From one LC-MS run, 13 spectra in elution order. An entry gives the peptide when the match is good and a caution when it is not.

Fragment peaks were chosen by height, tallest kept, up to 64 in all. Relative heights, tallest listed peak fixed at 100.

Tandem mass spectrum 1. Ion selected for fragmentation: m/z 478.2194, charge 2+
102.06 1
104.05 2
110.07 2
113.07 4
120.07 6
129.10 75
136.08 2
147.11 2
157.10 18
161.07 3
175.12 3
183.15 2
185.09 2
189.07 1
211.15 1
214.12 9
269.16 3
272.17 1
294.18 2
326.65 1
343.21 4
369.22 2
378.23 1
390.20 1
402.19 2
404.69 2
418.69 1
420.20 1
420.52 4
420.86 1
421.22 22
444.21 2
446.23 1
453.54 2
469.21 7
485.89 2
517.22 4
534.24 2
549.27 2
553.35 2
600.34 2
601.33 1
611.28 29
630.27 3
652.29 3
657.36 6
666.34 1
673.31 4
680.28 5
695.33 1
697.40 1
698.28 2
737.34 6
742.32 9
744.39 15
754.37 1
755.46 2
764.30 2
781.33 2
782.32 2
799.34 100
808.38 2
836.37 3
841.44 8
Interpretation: GVGMGRDYT
Estimated confidence: high, 98%
Chemical formula: C39H62N12O14S; Intensity explained: 67%; Cleavage: one end was not made by the enzyme; Stretches of unproven order: G1-V2, G5-D7
Fragment matches:
102.06 y1-H2O
104.05 M immonium
120.07 y1
129.10 a2
136.08 Y immonium
157.10 b2
161.07 int(GM-CO)
189.07 int(GM)
214.12 b3
402.19 int(GMGR)
418.69 b8++
469.21 p-H2O++
611.28 y5
673.31 b7
742.32 y6
781.33 y7-H2O
782.32 y7-NH3
799.34 y7
808.38 a8
836.37 b8

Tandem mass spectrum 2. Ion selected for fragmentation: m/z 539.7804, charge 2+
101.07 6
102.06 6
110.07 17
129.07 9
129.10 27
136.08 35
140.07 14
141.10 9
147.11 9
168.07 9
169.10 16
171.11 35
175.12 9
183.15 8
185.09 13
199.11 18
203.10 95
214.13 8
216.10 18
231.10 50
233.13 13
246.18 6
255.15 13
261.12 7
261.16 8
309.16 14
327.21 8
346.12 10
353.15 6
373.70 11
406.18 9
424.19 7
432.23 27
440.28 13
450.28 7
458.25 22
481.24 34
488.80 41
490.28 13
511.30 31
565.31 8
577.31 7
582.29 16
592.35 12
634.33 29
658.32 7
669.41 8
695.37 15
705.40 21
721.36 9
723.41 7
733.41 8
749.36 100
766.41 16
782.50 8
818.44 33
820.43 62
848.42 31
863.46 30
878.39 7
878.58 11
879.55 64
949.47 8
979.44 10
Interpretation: TNPALTPEHV
Estimated confidence: fairly high, 90%
Chemical formula: C47H75N13O16; Intensity explained: 15%; Cleavage: one end was not made by the enzyme; Stretches of unproven order: T1-N2, A4-L5, H9-V10
Fragment matches:
102.06 E immonium
110.07 H immonium
216.10 b2
255.15 y2
432.23 y8++
481.24 y4
582.29 y5
695.37 b7
766.41 y7
863.46 y8

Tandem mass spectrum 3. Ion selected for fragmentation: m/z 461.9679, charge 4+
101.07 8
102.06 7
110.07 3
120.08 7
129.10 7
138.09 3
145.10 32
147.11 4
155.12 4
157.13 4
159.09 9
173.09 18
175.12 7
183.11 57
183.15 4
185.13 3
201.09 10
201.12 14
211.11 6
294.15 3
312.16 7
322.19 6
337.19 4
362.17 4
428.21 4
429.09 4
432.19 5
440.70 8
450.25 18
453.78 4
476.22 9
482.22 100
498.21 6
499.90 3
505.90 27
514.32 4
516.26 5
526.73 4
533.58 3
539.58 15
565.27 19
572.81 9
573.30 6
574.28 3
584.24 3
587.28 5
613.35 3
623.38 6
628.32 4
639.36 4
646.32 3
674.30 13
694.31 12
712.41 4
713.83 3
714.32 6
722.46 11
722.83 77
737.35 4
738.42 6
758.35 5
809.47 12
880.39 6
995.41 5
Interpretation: EVTAPC(pam)RHWEDGAFR
Estimated confidence: fairly high, 90%
Chemical formula: C80H117N25O24S; Intensity explained: 65%; Stretches of unproven order: E1-V2, R7-H8, G12-A13
Fragment matches:
102.06 a1
110.07 H immonium
120.08 F immonium
145.10 int(TA-CO)
159.09 W immonium
173.09 int(TA)
175.12 y1
201.12 a2
211.11 b2-H2O
312.16 b3-H2O
322.19 y2
428.21 int(PC(pam)R)
432.19 y7-NH3++
440.70 y7++
450.25 y4
482.22 y11+++
505.90 y12+++
539.58 y13+++
565.27 y5
587.28 y9++
674.30 y10++
694.31 y6
713.83 y11-H2O++
714.32 y11-NH3++
722.83 y11++
758.35 y12++
880.39 y7

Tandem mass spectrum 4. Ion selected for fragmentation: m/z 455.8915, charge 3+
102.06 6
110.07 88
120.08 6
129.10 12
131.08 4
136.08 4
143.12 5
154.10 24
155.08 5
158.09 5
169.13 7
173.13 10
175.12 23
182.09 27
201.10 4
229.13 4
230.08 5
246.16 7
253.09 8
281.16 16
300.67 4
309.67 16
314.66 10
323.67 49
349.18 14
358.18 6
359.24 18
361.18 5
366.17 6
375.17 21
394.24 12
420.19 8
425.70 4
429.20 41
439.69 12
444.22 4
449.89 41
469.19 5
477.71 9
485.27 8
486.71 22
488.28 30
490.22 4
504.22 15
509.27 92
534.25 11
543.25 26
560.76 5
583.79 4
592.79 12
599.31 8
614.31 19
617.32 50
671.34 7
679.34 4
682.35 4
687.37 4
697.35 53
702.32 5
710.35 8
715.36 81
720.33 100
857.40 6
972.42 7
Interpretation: unknown

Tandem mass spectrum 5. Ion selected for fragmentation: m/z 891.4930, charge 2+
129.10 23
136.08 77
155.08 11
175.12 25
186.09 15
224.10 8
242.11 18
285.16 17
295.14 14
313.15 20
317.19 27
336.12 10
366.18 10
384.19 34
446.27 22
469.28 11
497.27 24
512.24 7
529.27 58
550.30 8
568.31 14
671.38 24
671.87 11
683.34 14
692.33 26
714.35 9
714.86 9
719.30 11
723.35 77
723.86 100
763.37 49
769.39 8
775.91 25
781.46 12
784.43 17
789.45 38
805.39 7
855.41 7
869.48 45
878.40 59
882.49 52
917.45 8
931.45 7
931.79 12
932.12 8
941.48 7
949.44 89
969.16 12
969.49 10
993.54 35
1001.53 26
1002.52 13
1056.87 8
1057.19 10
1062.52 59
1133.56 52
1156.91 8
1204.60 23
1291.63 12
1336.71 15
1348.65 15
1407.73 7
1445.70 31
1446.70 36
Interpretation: LTPEAIRPDITEAISR
Estimated confidence: fairly high, 90%
Chemical formula: C77H132N22O26; Intensity explained: 21%; Stretches of unproven order: L1-T2, P3-E4, A5-R7, P8-D9, I10-E12, I14-S15
Fragment matches:
175.12 y1
446.27 y4
497.27 b9++
671.38 y12++
775.91 y14-NH3++
781.46 b7
784.43 y14++
789.45 y7
882.49 p-H2O++
993.54 b9
1001.53 y9
1336.71 b12
1407.73 b13

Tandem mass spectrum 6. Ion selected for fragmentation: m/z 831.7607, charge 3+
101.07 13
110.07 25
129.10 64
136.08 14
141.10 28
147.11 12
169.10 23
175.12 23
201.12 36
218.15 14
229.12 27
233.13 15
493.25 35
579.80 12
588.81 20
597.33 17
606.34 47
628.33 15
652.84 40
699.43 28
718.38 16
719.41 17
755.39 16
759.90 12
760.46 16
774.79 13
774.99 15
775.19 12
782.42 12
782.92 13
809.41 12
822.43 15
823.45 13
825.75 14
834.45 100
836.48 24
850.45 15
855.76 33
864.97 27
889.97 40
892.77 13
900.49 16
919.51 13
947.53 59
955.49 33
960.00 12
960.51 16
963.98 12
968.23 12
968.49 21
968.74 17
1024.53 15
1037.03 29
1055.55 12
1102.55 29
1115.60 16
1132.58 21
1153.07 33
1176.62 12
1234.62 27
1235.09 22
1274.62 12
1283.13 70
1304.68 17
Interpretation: DLSEECGLKGGEALSDKALSSAIAK with an M+1 precursor
Estimated confidence: medium, 80%
Fragment matches:
129.10 y1-H2O
147.11 y1
201.12 a2
218.15 y2
229.12 b2
755.39 y23+++
760.46 y8
823.45 y17++
825.75 p-NH3+++
1024.53 y21++
1132.58 y23++

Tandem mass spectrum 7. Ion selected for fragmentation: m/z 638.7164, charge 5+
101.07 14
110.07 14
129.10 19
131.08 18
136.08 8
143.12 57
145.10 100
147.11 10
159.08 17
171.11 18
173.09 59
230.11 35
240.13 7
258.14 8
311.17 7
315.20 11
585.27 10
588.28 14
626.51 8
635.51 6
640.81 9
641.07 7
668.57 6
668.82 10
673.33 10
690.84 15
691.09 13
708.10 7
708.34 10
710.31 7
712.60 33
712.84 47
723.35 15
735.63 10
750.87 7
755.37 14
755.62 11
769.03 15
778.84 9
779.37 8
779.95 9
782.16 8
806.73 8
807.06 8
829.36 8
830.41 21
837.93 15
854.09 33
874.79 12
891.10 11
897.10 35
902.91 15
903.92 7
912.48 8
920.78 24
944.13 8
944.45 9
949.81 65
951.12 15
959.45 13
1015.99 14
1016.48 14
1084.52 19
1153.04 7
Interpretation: TAGLSAEAALHHLLFTHEDVGRYDTC(pam)YK
Estimated confidence: medium, 70%
Fragment matches:
110.07 H immonium
129.10 y1-H2O
131.08 int(SA-CO)
136.08 Y immonium
143.12 int(GL-CO)
145.10 a2
147.11 y1
159.08 int(SA)
171.11 int(GL)
173.09 b2
230.11 b3
240.13 int(GLS-H2O)
258.14 int(GLS)
585.27 y4
588.28 y9++
710.31 y11++
723.35 y17+++
769.03 y18+++
778.84 y12++
806.73 y19+++
829.36 y13++
830.41 y20+++
854.09 y21+++
897.10 y22+++
902.91 y14++
920.78 y23+++
949.81 y24+++
959.45 y15++
1015.99 y16++
1084.52 y17++
1153.04 y18++

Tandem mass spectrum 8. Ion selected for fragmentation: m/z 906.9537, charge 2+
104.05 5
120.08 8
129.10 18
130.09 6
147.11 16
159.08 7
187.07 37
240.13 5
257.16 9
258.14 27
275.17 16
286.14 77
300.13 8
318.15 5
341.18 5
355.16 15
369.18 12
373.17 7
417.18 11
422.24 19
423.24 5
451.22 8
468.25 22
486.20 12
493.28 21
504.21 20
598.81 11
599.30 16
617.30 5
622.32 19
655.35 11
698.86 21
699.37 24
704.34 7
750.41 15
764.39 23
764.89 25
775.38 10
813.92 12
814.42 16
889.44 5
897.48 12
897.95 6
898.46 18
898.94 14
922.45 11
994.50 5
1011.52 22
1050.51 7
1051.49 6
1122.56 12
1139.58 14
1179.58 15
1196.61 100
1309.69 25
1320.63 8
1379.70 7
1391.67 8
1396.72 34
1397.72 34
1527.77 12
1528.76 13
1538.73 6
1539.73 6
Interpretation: GEVMSIGQNFKEAFQK
Estimated confidence: high, 99%
Chemical formula: C80H125N21O25S; Intensity explained: 80%; Cleavage: one end was not made by the enzyme; Stretches of unproven order: G1-E2
Fragment matches:
104.05 M immonium
120.08 F immonium
129.10 y1-H2O
130.09 y1-NH3
147.11 y1
159.08 a2
187.07 b2
257.16 y2-H2O
258.14 a3
275.17 y2
286.14 b3
417.18 b4
422.24 y3
493.28 y4
504.21 b5
598.81 y10++
617.30 b6
622.32 y5
655.35 y11++
698.86 y12++
699.37 y12++ 13C
750.41 y6
764.39 y13++
764.89 y13++ 13C
813.92 y14++
814.42 y14++ 13C
897.48 y7
897.95 p-H2O++
994.50 y8-NH3
1011.52 y8
1122.56 y9-NH3
1139.58 y9
1179.58 y10-NH3
1196.61 y10
1309.69 y11
1320.63 b12
1379.70 y12-NH3
1391.67 b13
1396.72 y12
1397.72 y12 13C
1527.77 y13
1528.76 y13 13C
1538.73 b14
1539.73 b14 13C

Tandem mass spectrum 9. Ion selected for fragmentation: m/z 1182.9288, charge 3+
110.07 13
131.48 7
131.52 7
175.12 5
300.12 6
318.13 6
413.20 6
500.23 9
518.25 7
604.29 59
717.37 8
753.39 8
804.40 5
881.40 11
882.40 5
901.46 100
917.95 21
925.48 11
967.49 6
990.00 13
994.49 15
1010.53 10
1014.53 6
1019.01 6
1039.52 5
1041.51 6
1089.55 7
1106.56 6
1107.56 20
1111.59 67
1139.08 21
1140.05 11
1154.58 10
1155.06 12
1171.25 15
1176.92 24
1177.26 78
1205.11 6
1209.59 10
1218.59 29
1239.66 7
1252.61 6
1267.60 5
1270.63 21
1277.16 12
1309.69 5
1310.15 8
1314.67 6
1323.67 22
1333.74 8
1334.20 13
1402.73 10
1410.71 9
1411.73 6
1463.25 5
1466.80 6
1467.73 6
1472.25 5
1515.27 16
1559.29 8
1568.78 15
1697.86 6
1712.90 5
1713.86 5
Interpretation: ETSLSPEHLIYPVFVHEGTGNQPIPSLPGC(pam)TR
Estimated confidence: medium, 70%
Fragment matches:
110.07 H immonium
175.12 y1
300.12 b3-H2O
318.13 b3
413.20 b4-H2O
500.23 b5-H2O
518.25 b5
604.29 y5
717.37 y6
753.39 int(PEHLIY)
804.40 y7
881.40 b8
901.46 y8
917.95 y17++
925.48 b16++
967.49 y18++
990.00 b17++
994.49 b9
1014.53 y9
1089.55 b10-H2O
1107.56 b10
1111.59 y10
1139.08 y21++
1154.58 b21++
1176.92 p-H2O+++
1177.26 p-NH3+++
1209.59 b22-H2O++
1218.59 b22++
1239.66 y11
1252.61 b11-H2O
1270.63 b11
1277.16 y23++
1314.67 b24-H2O++
1323.67 b24++
1410.71 y13
1463.25 b27-H2O++
1472.25 b27++
1515.27 y27++
1568.78 y15
1697.86 y16
1712.90 b15

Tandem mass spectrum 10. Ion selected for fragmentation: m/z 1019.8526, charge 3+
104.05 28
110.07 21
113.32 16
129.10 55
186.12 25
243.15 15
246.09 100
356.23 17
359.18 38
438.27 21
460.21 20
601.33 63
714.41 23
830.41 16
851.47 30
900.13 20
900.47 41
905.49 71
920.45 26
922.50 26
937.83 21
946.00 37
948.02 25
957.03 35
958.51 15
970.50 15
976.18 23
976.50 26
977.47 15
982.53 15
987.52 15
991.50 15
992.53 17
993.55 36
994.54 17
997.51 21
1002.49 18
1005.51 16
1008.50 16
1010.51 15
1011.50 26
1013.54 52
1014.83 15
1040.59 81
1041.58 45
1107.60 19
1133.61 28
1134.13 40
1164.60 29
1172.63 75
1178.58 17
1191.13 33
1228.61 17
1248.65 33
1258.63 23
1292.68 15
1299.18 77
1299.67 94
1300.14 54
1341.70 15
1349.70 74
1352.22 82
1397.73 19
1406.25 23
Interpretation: MNLTTDDADGKIRLDQYLAAHLPELSR with an M+1 precursor
Estimated confidence: high, 99%
Chemical formula: C131H214N38O44S; Intensity explained: 48%; Stretches of unproven order: M1-N2, A8-D9, G10-K11, I12-D15, Q16-L18, P23-R27
Fragment matches:
104.05 M immonium
110.07 H immonium
186.12 int(GK)
246.09 b2
359.18 b3
460.21 b4
601.33 y5
714.41 y6
830.41 b15++
851.47 y7
900.13 y24+++
900.47 y24+++ 13C
905.49 y8-NH3
922.50 y8
948.02 y16++
976.50 y9-NH3
993.55 y9
1040.59 y18++
1133.61 y20++
1191.13 y21++
1228.61 b22++
1248.65 y22++
1299.18 y23++
1349.70 y24++
1397.73 y12
1406.25 y25++

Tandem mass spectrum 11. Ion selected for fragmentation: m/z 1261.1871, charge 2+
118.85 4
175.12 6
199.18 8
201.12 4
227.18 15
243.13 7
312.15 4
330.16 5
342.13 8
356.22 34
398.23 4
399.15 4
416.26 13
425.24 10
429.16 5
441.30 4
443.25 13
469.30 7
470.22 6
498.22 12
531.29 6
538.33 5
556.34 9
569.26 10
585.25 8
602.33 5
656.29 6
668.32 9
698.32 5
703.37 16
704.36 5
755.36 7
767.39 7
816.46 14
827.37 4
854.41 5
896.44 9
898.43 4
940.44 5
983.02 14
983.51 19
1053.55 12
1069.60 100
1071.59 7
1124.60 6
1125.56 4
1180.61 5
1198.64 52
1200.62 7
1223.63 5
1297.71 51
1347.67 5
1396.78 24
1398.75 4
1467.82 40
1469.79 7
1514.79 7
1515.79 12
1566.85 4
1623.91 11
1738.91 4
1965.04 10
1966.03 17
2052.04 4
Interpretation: ILEISPEDGVAVVEPGVITADLQR with an M+1 precursor
Estimated confidence: high, 99%
Chemical formula: C111H186N28O38; Intensity explained: 76%; Stretches of unproven order: P6-D8, G9-V10, P15-V17, L22-Q23
Fragment matches:
175.12 y1
199.18 a2
201.12 int(IS)
227.18 b2
243.13 int(LE)
330.16 int(EIS)
342.13 int(PED)
356.22 b3
416.26 y3
425.24 int(VVEP)
429.16 int(SPED)
443.25 int(LEIS)
469.30 b4
498.22 int(PEDGV)
531.29 y4
538.33 b5-H2O
556.34 b5
569.26 int(PEDGVA)
602.33 y5
703.37 y6
816.46 y7
983.02 y19++
983.51 y19++ 13C
1053.55 b10
1069.60 y10
1198.64 y11
1297.71 y12
1396.78 y13
1467.82 y14
1623.91 y16
1965.04 y19
1966.03 y19 13C
2052.04 y20

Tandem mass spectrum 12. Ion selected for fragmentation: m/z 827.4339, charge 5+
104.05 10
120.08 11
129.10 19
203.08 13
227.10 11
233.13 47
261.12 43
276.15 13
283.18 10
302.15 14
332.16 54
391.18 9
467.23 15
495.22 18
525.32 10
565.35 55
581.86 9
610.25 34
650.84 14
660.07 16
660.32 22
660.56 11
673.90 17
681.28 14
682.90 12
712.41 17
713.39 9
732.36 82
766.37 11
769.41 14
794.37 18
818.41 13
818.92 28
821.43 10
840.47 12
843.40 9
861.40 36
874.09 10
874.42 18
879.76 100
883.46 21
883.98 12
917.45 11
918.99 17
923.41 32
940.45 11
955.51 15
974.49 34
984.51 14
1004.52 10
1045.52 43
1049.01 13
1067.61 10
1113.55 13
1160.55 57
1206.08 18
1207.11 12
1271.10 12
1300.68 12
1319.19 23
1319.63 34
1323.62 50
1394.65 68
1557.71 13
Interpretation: MAVLNPLKVTITTLPEN(deam)AEEMAEVLNNPEKPEEGVRR
Estimated confidence: medium, 70%
Lower-ranked matches: MAVLNPLKVTITTLPENAEEMAEVLNNPEKPEEGVRR with an M+1 precursor (very low, 15%)
Either deamidation, or the instrument picked a heavier isotope.
Fragment matches (best match):
104.05 M immonium
203.08 b2
302.15 b3
525.32 b10-H2O++
581.86 b11-H2O++
682.90 b13-H2O++
766.37 y20+++
769.41 y13++
883.46 y15++
918.99 y16++
984.51 y17++
1049.01 y18++
1067.61 b10
1113.55 y19++
1271.10 y22++
1319.63 y23++

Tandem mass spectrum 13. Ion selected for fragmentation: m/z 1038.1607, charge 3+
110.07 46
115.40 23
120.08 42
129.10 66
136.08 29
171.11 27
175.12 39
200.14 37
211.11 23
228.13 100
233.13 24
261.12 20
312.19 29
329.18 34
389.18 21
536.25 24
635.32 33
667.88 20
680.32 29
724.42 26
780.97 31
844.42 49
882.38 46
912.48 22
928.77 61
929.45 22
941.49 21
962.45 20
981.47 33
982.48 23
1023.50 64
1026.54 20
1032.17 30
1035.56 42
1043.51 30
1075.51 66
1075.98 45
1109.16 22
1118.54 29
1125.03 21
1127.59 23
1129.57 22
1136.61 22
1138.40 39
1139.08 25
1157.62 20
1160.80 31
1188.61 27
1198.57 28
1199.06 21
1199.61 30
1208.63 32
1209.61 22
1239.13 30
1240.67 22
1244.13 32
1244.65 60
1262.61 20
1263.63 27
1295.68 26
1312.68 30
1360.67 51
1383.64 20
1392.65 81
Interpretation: NLTPYGAFVGLEEGIDGM(ox)IHVSDMSWTR with an M+1 precursor
Estimated confidence: low, 55%
Fragment matches:
110.07 H immonium
120.08 F immonium
136.08 Y immonium
175.12 y1
200.14 a2
211.11 b2-NH3
228.13 b2
312.19 int(LTP)
329.18 b3
389.18 int(PYGA)
536.25 int(PYGAF)
635.32 int(PYGAFV)
680.32 y5
882.38 y7
1244.65 b12-H2O
1383.64 y25-NH3++

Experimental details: The sample was obtained from Akkermansia muciniphila ATCC BAA-835. The protease here was trypsin. Instrument and fragmentation method: Orbitrap Exploris 480, HCD.